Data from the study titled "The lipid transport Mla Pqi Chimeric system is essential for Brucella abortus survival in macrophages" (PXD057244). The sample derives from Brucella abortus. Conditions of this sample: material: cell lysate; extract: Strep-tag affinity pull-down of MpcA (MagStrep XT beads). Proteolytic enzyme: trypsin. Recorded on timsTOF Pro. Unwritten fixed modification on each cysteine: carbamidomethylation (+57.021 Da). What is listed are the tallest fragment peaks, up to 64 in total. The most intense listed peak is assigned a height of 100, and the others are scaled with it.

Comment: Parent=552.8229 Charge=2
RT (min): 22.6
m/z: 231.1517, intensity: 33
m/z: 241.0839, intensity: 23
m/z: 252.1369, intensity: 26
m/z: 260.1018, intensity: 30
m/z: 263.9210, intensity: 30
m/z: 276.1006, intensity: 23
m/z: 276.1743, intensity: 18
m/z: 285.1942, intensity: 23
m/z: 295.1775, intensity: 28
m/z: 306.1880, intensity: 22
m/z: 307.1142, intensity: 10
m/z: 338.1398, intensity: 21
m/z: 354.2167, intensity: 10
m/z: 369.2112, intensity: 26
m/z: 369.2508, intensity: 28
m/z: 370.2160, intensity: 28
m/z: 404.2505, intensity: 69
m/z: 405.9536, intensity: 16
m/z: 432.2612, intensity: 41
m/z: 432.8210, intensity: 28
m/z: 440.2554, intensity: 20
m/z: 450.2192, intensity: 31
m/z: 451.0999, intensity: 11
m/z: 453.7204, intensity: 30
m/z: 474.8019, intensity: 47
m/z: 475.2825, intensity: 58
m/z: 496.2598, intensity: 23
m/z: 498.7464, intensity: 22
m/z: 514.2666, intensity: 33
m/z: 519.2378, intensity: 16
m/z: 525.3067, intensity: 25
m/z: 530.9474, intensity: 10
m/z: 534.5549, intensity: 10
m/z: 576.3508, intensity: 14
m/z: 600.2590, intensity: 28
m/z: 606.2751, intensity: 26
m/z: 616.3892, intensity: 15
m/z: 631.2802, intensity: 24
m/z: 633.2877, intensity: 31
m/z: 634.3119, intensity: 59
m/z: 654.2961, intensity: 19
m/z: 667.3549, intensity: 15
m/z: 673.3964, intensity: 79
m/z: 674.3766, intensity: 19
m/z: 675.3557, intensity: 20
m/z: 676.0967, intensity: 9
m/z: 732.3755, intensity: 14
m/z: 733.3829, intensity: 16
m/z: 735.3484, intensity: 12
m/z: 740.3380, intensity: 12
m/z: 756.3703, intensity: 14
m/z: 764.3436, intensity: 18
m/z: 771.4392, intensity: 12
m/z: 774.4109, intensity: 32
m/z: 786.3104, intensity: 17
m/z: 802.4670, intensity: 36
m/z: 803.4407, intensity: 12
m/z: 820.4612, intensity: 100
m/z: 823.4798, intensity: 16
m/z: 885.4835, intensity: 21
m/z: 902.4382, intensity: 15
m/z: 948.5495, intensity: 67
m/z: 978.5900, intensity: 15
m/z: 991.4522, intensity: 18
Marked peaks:
  404.2505 y4
  475.2825 y5
  673.3964 y7
  820.4612 y8
  948.5495 y9
  285.1942 b3
  432.2612 b4
  803.4407 y8-NH3
  369.2112 PTAV internal
Ranked matches:
1. GVKFPTAVSAK: 99%
Mods: none
Formula: C51H85N13O14
Matched intensity: 28%
From protein: Antifreeze protein (BruAb1_0651, Q57EA8)
Precursor neutral mass: 1103.631 Da